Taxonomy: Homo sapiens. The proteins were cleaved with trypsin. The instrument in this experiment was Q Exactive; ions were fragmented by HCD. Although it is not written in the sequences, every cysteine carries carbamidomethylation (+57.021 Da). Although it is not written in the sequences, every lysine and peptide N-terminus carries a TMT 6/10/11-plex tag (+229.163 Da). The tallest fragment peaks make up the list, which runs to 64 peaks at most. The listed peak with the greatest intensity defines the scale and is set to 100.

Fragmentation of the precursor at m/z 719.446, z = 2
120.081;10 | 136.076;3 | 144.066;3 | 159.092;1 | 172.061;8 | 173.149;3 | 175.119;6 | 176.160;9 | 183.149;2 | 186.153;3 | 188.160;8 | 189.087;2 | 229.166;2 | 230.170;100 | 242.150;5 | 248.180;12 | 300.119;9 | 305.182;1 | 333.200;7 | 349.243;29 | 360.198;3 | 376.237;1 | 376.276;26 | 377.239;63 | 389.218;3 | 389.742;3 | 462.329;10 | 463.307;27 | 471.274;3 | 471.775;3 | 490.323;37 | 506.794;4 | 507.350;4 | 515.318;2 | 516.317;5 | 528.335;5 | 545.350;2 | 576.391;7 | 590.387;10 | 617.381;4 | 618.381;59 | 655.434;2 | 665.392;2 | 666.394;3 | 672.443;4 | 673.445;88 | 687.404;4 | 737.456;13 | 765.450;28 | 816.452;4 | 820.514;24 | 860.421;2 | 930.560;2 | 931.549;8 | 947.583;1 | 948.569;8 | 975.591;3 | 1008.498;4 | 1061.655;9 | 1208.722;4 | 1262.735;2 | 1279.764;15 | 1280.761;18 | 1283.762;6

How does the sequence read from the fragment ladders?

Precursor m/z 719.446, charge 2+, neutral mass 1436.877 Da.

y series | from C-terminus | start H2O + H+ (19.018):
y1 376.276: +357.258 = K(+229.16)
y2 463.307: +87.031 = S
y3 576.391: +113.084 = L/I
y4 673.445: +97.054 = P
y5 820.514: +147.069 = F
y6 948.569: +128.055 = Q
y7 1061.655: +113.086 = L/I
Delta (MH+ - last y): 376.23 = F with the terminal +229.16

The b series goes from the N-terminus, and its starting value is a proton (1.007):
b1 377.239: +376.232 = F with the terminal +229.16
b2 490.323: +113.084 = L/I
b3 618.381: +128.058 = Q
b4 765.450: +147.069 = F
b6 975.591: +210.141 = a gap consistent with L/I + P
Final b -> MH+ less water: 444.28 = a gap consistent with K(+229.16) + S

Peptide matched to the spectrum: FIQFPLSK, computed mass 1436.880 Da. These steps cannot tell L from I.

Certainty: very high, 99%
Peaks accounted for:
- 230.170: whole tag
- 673.445: y4
- 377.239: b1
- 618.381: b3
- 490.323: b2
- 349.243: a1
- 765.450: b4
- 463.307: y2
- 376.276: y1
- 820.514: y5
- 737.456: a4
- 590.387: a3
- 462.329: a2
- 120.081: imm F
- 1061.655: y7
- 948.569: y6
- 931.549: y6-17
- 576.391: y3
- 242.150: int(IQ)
- 389.218: int(IQF)
- 975.591: b6
- 655.434: y4-18
- 930.560: y6-18